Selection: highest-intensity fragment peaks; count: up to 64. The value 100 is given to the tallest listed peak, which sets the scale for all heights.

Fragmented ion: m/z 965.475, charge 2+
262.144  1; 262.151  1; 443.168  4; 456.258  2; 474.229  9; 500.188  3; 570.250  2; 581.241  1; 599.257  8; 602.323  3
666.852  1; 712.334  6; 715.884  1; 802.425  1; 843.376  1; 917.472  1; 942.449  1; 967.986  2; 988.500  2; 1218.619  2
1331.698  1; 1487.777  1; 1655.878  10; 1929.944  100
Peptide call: GGC(+57.02)PAGVIMVADSLKPDSR (0.99)
Theoretical neutral mass: 1928.9448 Da | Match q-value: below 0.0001 | From protein: Heavy metal translocating P-type ATPase (Amuc_0876, B2UQH4) | Taxon: Akkermansia muciniphila | Observed mass: 1928.935 Da | Order not shown by the fragments: G1-C3, P4-A5, D12-L14, P16-D17, S18-R19
Annotation:
  262.151 y2+
  443.168 b5+
  474.229 y4+
  500.188 b6+
  581.241 b7-H2O+
  599.257 b7+
  602.323 y5+
  712.334 b8+
  715.884 y13++
  843.376 b9+
  917.472 y8+
  942.449 b10+
  988.500 y9+
  1218.619 y11+
  1331.698 y12+
  1487.777 y14+
  1655.878 y16+
  1929.944 precursor+

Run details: Sample species: Akkermansia muciniphila ATCC BAA-835. Recorded for this sample: strain: ATCC BAA-835; treatment: monoculture; medium: BHI base medium; material: cell pellet; time: 24 h. Protease: trypsin. Note that the instrument was timsTOF Pro.